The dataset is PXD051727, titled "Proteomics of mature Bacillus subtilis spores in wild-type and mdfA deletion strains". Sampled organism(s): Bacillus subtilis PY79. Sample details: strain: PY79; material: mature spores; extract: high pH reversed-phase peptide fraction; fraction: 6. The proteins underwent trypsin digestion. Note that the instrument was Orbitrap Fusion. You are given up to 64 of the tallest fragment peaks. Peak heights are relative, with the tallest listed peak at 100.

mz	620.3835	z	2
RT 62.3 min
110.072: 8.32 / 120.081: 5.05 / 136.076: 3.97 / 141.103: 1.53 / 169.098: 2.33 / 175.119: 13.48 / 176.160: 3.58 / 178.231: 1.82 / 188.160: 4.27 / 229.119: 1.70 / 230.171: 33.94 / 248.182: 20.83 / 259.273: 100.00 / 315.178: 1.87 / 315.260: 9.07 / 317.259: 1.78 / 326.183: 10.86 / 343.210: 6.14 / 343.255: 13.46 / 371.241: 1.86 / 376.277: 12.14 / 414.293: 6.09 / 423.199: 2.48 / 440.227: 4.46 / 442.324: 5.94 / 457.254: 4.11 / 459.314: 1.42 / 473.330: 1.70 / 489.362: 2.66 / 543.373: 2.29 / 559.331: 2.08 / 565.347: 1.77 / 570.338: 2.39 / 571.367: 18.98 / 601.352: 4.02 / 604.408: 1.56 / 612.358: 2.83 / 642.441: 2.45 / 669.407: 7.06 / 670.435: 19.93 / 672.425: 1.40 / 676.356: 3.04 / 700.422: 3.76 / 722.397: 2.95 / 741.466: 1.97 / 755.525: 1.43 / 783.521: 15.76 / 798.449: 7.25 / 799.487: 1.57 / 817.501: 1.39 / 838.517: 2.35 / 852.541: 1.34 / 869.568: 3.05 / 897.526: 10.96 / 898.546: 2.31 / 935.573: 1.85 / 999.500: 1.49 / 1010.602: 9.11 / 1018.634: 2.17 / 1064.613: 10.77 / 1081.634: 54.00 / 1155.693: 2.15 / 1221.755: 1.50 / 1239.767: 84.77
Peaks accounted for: 175.12 (y1), 230.17 (tag ion), 315.26 (a1), 326.18 (y3-17), 343.21 (y3), 343.26 (b1), 440.23 (y4-17), 442.32 (b2), 457.25 (y4), 543.37 (a3), 570.34 (y5), 571.37 (b3), 642.44 (a4), 669.41 (y6), 670.44 (b4), 755.53 (a5), 783.52 (b5), 798.45 (y7), 897.53 (y8), 1239.77 (precursor)
Peptide: (tmt)-LVEVLNPAR 99%
Formula: C53[13C]4H99N14[15N]O15; Monoisotopic mass: 1238.7550 Da; Error: -2.0 ppm; Bonds covered: 7 of 8; Protein match: Dimodular nonribosomal peptide synthase (dhbF, P45745); Position in protein: 1380-1388; Species: Bacillus subtilis; Measured neutral mass: 1238.752 Da; Order not fixed by the main ion series: P7-A8